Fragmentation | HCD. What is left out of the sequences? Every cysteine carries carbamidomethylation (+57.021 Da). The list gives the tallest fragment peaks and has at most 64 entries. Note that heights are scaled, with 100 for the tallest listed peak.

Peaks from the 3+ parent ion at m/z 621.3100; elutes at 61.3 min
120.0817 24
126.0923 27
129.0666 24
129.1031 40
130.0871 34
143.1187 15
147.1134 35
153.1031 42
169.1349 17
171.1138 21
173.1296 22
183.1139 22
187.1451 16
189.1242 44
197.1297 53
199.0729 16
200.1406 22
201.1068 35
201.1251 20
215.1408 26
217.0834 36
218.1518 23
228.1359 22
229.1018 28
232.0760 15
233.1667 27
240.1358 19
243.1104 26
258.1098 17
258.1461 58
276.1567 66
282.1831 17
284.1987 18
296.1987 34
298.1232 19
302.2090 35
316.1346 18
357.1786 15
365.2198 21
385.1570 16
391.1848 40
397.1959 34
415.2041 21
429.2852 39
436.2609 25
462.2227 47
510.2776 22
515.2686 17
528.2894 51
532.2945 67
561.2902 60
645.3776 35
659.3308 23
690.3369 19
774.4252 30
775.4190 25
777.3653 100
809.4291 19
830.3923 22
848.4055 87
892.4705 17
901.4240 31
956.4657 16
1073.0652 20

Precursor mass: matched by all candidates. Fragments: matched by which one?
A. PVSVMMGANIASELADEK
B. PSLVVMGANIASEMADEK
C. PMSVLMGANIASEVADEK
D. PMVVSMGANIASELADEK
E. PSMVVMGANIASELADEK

Answer C: PMSVLMGANIASEVADEK.

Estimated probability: 99%
Labelled peaks: {"y1": 147.1134, "y2": 276.1567, "y3": 391.1848, "y4": 462.2227, "y5": 561.2902, "y6": 690.3369, "y7": 777.3653, "y8": 848.4055, "b2": 229.1018, "b3": 316.1346, "b4": 415.2041, "b5": 528.2894, "b6": 659.3308, "b9": 901.4240, "y1-H2O": 129.1031, "y1-NH3": 130.0871, "y2-H2O": 258.1461, "y8-H2O": 830.3923, "b3-H2O": 298.1232, "b4-H2O": 397.1959, "b5-H2O": 510.2776, "a2": 201.1068, "int. GA": 129.0666, "int. VA-CO": 143.1187, "int. VA": 171.1138, "int. SE-H2O": 199.0729, "int. NI-CO": 200.1406, "int. SE": 217.0834, "int. NI": 228.1359, "int. GAN": 243.1104}